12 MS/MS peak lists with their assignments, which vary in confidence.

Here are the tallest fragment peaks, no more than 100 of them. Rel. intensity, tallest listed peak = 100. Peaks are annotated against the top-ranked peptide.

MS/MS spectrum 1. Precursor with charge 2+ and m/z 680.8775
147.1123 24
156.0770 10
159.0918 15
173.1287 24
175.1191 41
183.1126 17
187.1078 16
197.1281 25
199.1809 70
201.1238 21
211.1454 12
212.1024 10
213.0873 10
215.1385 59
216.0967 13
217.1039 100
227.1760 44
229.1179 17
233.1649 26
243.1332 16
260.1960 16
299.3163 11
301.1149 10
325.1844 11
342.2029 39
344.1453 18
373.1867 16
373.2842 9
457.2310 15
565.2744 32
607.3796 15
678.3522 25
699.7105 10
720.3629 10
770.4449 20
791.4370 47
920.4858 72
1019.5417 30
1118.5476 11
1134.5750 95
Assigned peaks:
175.1191: y1
565.2744: y4
678.3522: y5
791.4370: y6
920.4858: y7
1019.5417: y8
1134.5750: y9
227.1760: b2
342.2029: b3
199.1809: a2
201.1238: internal LD-CO
215.1385: internal EI-CO
229.1179: internal LD
243.1332: internal EI
344.1453: internal DVE
457.2310: internal LDVE
Possible identities:
1) ILDVEIIFNER [secure]
Calculated mass: 1359.7398 Da

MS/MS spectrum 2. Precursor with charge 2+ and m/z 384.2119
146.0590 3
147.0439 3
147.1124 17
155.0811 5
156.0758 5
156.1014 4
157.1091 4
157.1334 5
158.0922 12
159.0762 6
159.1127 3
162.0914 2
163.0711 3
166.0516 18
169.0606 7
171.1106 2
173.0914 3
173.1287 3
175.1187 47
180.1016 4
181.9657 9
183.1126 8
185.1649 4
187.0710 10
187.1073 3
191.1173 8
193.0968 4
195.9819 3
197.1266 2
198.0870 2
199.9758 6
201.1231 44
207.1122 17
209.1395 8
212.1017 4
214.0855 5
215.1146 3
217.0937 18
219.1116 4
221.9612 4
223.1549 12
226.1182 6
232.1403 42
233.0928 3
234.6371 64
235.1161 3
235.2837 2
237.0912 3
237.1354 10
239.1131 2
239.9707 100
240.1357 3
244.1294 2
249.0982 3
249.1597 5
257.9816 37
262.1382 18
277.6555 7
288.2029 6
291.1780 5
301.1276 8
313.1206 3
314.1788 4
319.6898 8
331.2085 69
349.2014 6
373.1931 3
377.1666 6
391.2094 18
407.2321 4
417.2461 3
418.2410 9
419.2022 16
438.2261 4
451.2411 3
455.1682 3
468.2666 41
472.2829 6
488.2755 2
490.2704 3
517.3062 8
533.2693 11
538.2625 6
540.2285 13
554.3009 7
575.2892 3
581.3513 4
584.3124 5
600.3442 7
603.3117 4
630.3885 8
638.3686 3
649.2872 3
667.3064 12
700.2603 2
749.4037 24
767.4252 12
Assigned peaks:
175.1187: y1
232.1403: y2
331.2085: y3
468.2666: y4
234.6371: y4 2+
581.3513: y5
291.1780: y5 2+
638.3686: y6
319.6898: y6 2+
187.0710: b2
219.1116: b4 2+
157.1091: y1-H2O
158.0922: y1-NH3
215.1146: y2-NH3
314.1788: y3-NH3
451.2411: y4-NH3
169.0606: b2-H2O
419.2022: b4-H2O
575.2892: b6-H2O
159.0762: a2
Possible identities:
1) EGLHVGR [secure]
Calculated mass: 766.4086 Da
Organism: Homo sapiens

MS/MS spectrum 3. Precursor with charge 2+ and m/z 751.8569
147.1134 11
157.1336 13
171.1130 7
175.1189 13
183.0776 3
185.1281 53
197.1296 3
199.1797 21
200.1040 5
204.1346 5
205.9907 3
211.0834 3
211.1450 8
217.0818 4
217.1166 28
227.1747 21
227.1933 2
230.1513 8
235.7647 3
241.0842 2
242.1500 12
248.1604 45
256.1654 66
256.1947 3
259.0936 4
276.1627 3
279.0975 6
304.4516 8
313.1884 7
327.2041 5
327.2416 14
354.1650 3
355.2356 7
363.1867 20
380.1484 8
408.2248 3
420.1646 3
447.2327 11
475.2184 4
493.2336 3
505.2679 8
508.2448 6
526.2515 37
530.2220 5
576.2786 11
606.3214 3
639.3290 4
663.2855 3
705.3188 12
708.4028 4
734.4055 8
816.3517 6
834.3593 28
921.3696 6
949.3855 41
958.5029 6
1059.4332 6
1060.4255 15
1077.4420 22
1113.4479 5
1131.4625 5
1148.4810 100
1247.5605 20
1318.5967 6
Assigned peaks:
175.1189: y1
447.2327: y4
576.2786: y5
705.3188: y6
834.3593: y7
949.3855: y8
1077.4420: y9
1148.4810: y10
1247.5605: y11
1318.5967: y12
185.1281: b2
256.1654: b3
355.2356: b4
816.3517: y7-H2O
1059.4332: y9-H2O
1060.4255: y9-NH3
530.2220: y9-H2O 2+
1131.4625: y10-NH3
157.1336: a2
327.2416: a4
171.1130: internal AV
200.1040: internal AQ
241.0842: internal EE-H2O
242.1500: internal AAV
259.0936: internal EE
313.1884: internal AAVA
Possible identities:
1) LAAVAQDEEENASR [secure]
Calculated mass: 1501.7009 Da
Organism: Homo sapiens

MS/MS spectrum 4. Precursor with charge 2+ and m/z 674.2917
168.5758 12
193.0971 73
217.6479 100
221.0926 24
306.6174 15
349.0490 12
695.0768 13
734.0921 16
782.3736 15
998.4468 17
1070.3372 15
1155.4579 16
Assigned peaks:
782.3736: y7
998.4468: y9
221.0926: b2
193.0971: a2
Possible identities:
1) GYEESEGHNTPK [probable]
Calculated mass: 1346.5739 Da
Organism: Homo sapiens

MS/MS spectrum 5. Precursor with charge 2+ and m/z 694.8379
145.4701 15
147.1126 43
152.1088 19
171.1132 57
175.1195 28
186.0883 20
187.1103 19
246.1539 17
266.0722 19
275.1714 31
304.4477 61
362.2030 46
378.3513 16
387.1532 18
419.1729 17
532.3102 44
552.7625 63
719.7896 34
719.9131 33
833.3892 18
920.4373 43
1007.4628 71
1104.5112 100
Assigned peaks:
147.1126: y1
532.3102: y5
833.3892: y8
920.4373: y9
1007.4628: y10
1104.5112: y11
552.7625: y11 2+
171.1132: b2
186.0883: internal AN
387.1532: internal PSSD
Possible identities:
1) VANPSSDADGQSLK [secure]
Calculated mass: 1387.6579 Da
Organism: Homo sapiens

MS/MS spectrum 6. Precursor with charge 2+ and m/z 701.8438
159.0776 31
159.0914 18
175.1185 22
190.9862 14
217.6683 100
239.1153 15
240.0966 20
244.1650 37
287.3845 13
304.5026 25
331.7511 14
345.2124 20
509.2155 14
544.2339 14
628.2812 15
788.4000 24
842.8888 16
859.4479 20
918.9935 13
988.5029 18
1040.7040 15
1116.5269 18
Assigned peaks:
244.1650: y2
345.2124: y3
859.4479: y9
988.5029: y10
159.0776: b2
544.2339: b5
Possible identities:
1) SAQQEASADVATPK [probable]
Calculated mass: 1401.6736 Da
Organism: Homo sapiens

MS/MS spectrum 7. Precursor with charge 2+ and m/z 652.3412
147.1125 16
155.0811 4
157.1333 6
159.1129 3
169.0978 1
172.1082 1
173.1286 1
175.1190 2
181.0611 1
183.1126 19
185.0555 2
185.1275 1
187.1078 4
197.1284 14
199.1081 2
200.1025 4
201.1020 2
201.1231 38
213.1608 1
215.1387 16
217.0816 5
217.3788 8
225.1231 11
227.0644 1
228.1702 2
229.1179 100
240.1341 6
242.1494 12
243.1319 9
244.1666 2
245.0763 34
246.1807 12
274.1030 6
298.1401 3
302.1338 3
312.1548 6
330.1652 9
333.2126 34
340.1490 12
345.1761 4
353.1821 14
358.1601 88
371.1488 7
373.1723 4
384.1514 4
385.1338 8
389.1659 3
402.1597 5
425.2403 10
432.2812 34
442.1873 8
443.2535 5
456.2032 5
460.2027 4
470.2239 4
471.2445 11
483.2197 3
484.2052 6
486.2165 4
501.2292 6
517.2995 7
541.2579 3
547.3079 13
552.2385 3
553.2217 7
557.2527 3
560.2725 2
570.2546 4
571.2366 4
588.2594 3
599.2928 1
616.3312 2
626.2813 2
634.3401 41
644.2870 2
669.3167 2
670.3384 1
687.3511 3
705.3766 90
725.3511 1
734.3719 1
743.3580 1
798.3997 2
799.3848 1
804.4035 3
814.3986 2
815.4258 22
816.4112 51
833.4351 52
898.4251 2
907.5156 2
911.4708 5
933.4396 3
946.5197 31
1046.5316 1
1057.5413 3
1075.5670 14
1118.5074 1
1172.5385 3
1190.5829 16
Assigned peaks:
147.1125: y1
246.1807: y2
333.2126: y3
432.2812: y4
547.3079: y5
634.3401: y6
705.3766: y7
833.4351: y8
946.5197: y9
1075.5670: y10
1190.5829: y11
229.1179: b2
358.1601: b3
471.2445: b4
670.3384: b6
228.1702: y2-H2O
616.3312: y6-H2O
815.4258: y8-H2O
816.4112: y8-NH3
1057.5413: y10-H2O
340.1490: b3-H2O
201.1231: a2
330.1652: a3
159.1129: internal VS-CO
169.0978: internal VS-H2O
172.1082: internal QA-CO
187.1078: internal VS
200.1025: internal QA
215.1387: internal EL-CO
217.0816: internal DE-CO
225.1231: internal EL-H2O
227.0644: internal DE-H2O
242.1494: internal LQ
243.1319: internal EL
245.0763: internal DE
274.1030: internal ASD
302.1338: internal SDV
373.1723: internal ASDV
389.1659: internal SDVS
402.1597: internal QASD
486.2165: internal DELQ
Possible identities:
1) LDELQASDVSVK [secure]
Calculated mass: 1302.6667 Da
Organism: Homo sapiens

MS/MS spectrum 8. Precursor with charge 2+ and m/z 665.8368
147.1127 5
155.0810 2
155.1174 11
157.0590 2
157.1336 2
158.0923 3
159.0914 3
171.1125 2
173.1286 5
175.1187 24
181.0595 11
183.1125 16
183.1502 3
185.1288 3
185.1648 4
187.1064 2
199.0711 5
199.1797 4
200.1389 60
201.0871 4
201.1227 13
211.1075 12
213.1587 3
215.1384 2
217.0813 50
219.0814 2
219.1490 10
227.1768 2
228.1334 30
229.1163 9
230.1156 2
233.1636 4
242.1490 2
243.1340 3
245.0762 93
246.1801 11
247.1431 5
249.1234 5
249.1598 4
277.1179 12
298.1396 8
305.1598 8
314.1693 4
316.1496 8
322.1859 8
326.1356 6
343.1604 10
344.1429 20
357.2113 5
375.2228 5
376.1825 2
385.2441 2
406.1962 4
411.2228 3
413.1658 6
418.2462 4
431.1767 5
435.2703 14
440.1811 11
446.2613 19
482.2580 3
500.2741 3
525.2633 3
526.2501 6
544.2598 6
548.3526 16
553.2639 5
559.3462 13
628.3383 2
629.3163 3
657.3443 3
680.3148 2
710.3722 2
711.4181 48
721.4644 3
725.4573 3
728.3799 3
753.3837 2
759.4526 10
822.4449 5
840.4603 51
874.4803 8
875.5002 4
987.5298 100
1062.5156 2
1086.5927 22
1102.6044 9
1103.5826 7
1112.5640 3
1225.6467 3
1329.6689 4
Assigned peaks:
175.1187: y1
322.1859: y2
435.2703: y3
548.3526: y4
711.4181: y5
840.4603: y6
987.5298: y7
1086.5927: y8
245.0762: b2
344.1429: b3
158.0923: y1-NH3
305.1598: y2-NH3
418.2462: y3-NH3
822.4449: y6-H2O
326.1356: b3-H2O
217.0813: a2
316.1496: a3
199.1797: internal II-CO
201.1227: internal EV-CO
211.1075: internal EV-H2O
219.1490: internal VF-CO
227.1768: internal II
229.1163: internal EV
247.1431: internal VF
249.1234: internal FE-CO
277.1179: internal FE
376.1825: internal EVF
406.1962: internal EYI
440.1811: internal FEY
553.2639: internal FEYI
Possible identities:
1) DEVFEYIIFR [secure]
Calculated mass: 1329.6605 Da
Organism: Homo sapiens

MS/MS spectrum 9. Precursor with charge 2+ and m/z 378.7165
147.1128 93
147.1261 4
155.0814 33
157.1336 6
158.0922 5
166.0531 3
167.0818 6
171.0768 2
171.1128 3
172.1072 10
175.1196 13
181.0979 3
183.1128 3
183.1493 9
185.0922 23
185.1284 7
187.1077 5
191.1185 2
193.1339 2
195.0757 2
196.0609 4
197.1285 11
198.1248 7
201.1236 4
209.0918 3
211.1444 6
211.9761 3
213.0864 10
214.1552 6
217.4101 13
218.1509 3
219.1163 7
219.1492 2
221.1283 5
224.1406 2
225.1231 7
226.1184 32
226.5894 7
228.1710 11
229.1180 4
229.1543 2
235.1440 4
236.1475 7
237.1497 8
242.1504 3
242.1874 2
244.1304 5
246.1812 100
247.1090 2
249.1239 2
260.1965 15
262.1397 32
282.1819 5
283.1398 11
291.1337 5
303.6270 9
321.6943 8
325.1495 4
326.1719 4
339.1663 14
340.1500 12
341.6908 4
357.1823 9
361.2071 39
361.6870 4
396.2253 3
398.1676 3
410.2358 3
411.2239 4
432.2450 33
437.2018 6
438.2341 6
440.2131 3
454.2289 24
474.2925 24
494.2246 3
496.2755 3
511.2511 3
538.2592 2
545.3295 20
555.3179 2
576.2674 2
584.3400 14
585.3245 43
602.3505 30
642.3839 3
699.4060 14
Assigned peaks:
147.1128: y1
246.1812: y2
361.2071: y3
474.2925: y4
602.3505: y5
699.4060: y6
155.0814: b2
283.1398: b3
396.2253: b4
511.2511: b5
228.1710: y2-H2O
229.1543: y2-NH3
584.3400: y5-H2O
585.3245: y5-NH3
341.6908: y6-NH3 2+
494.2246: b5-NH3
198.1248: internal PQ-CO
201.1236: internal ID-CO
214.1552: internal QI-CO
226.1184: internal PQ
229.1180: internal ID
242.1504: internal QI
454.2289: internal PQID
Possible identities:
1) GPQIDVK [uncertain]
2) GPQLDVK [uncertain]

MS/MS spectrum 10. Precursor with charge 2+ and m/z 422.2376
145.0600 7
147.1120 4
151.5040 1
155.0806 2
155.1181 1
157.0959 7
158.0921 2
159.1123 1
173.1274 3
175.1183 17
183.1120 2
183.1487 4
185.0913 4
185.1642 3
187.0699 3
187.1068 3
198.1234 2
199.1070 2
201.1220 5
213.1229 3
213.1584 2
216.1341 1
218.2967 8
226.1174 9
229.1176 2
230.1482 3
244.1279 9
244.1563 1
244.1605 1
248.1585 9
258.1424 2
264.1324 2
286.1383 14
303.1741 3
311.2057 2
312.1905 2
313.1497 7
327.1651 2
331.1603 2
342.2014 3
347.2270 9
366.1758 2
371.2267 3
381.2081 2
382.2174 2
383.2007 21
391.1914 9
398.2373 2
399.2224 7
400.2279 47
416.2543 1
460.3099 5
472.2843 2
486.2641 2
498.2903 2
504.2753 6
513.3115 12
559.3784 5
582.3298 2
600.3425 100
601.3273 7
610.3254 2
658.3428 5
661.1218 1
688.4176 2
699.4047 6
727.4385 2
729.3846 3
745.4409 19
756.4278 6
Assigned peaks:
175.1183: y1
303.1741: y2
400.2279: y3
513.3115: y4
600.3425: y5
699.4047: y6
756.4278: y7
145.0600: b2
244.1279: b3
331.1603: b4
158.0921: y1-NH3
382.2174: y3-H2O
383.2007: y3-NH3
582.3298: y5-H2O
226.1174: b3-H2O
313.1497: b4-H2O
216.1341: a3
157.0959: internal GV
159.1123: internal VS-CO
173.1274: internal SL-CO
183.1120: internal SL-H2O
187.1068: internal VS
201.1220: internal SL
Possible identities:
1) SGVSLPQR [secure]
Calculated mass: 842.4610 Da
Organism: Homo sapiens

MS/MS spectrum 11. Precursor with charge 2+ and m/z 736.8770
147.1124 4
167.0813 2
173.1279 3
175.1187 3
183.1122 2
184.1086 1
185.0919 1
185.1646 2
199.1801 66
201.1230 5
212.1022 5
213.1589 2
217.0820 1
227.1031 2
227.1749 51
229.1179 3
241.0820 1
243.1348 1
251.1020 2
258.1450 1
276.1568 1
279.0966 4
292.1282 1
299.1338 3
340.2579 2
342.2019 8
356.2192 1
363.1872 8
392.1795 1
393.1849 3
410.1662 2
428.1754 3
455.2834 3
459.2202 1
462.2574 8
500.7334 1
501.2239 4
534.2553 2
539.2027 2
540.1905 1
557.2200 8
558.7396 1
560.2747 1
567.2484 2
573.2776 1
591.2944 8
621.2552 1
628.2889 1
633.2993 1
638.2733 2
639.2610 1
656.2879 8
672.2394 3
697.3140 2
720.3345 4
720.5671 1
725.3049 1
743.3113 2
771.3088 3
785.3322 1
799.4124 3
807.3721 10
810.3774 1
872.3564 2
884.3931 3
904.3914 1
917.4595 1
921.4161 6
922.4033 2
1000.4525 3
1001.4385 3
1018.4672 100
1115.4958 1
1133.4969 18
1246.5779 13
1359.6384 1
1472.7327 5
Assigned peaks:
147.1124: y1
276.1568: y2
363.1872: y3
462.2574: y4
591.2944: y5
720.3345: y6
807.3721: y7
921.4161: y8
1018.4672: y9
1133.4969: y10
567.2484: y10 2+
1246.5779: y11
1359.6384: y12
227.1749: b2
340.2579: b3
455.2834: b4
258.1450: y2-H2O
573.2776: y5-H2O
904.3914: y8-NH3
1000.4525: y9-H2O
1001.4385: y9-NH3
500.7334: y9-H2O 2+
501.2239: y9-NH3 2+
1115.4958: y10-H2O
558.7396: y10-NH3 2+
199.1801: a2
184.1086: internal PN-CO
201.1230: internal LD-CO
212.1022: internal PN
217.0820: internal SE
229.1179: internal LD
299.1338: internal PNS
342.2019: internal LLD
428.1754: internal PNSE
557.2200: internal PNSEE
656.2879: internal PNSEEV
Possible identities:
1) ILLDPNSEEVSEK [secure]
Calculated mass: 1471.7406 Da
Organism: Homo sapiens

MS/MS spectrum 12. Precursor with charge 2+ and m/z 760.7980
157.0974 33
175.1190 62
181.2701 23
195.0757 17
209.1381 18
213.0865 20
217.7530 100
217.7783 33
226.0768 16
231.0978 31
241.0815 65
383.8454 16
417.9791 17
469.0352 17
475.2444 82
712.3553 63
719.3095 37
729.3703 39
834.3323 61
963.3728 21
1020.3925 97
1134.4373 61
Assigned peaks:
175.1190: y1
475.2444: y4
719.3095: y6
834.3323: y7
963.3728: y8
1020.3925: y9
1134.4373: y10
241.0815: b2-H2O
231.0978: a2
Possible identities:
1) EEQNGEDEDGGWR [secure]
Calculated mass: 1519.5811 Da
Organism: Homo sapiens

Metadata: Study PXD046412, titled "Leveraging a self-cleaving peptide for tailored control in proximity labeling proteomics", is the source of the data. Sampled organism(s): Homo sapiens. Protein digestion was performed with trypsin. The peptides were measured on Q Exactive HF. Fragment peaks have been charge-reduced to 1+ wherever their charge could be determined.